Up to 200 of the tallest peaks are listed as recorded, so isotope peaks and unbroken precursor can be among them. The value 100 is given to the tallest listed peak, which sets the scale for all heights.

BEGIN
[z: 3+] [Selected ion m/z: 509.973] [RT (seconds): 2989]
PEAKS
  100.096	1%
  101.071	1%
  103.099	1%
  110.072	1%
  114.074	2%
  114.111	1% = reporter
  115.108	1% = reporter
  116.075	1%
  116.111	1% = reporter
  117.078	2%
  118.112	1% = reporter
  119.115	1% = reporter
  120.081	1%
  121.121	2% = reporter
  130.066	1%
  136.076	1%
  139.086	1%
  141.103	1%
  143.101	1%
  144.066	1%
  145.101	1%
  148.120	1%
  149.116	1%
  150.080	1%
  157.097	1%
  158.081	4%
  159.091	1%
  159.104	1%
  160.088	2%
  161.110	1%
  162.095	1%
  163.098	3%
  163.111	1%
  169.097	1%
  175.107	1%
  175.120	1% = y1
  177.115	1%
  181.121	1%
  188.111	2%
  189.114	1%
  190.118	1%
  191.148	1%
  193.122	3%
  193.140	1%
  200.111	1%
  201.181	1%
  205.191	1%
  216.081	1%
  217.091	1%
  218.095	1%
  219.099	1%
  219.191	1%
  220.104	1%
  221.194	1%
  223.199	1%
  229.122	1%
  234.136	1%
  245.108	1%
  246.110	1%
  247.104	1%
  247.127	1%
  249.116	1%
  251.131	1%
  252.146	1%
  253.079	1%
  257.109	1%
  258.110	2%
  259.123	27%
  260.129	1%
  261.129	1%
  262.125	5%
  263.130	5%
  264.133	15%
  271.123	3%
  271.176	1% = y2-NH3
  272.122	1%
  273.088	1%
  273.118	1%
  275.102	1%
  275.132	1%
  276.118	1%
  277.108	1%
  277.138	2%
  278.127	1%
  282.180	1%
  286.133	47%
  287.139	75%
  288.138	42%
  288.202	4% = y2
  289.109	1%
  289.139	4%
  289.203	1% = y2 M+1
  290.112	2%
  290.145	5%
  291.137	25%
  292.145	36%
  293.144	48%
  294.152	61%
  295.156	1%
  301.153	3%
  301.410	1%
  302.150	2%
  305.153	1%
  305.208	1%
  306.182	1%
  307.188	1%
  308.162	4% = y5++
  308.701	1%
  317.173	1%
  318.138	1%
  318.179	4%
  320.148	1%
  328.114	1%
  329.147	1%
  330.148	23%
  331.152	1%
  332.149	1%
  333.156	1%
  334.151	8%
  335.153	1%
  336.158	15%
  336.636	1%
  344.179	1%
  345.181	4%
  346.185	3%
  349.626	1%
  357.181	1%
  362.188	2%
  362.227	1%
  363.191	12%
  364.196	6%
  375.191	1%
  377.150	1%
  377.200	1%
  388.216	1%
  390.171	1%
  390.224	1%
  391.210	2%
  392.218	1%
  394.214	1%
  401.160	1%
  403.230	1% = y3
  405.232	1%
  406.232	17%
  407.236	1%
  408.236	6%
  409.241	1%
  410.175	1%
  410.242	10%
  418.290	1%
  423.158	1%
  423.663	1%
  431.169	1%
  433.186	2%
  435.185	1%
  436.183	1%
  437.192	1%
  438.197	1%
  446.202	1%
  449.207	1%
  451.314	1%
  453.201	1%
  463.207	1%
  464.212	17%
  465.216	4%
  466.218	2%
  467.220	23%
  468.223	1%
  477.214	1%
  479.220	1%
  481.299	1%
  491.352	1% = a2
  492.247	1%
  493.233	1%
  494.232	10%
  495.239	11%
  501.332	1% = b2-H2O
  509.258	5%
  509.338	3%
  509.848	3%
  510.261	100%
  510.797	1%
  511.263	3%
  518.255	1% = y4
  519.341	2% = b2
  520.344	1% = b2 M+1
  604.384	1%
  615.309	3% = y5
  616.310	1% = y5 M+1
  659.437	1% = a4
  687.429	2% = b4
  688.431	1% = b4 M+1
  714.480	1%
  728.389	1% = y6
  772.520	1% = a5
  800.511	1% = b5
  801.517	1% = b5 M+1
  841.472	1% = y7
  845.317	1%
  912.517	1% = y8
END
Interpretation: (+304.21)-TLPALLPDDLR
Match confidence: 90%
PTMs: an iTRAQ 8-plex tag on the N-terminus; Formula: C62[13C]7H118N17[15N]O20; Source protein: Putative proline-rich extensin-like protein EPR1 (C7M84_020490, A0A3R7LX94); Position in protein: 41-51; Organism: Penaeus vannamei; Neutral mass: 1526.897 Da; Order not fixed by the main ion series: T1-L2

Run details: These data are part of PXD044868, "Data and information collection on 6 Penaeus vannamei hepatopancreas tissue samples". Derived from Penaeus vannamei. Conditions of this sample: material: hepatopancreas; treatment: white spot syndrome virus infection; time: 12 h post infection. The peptides come from proteins digested with trypsin. What were the spectra measured on? Q Exactive HF.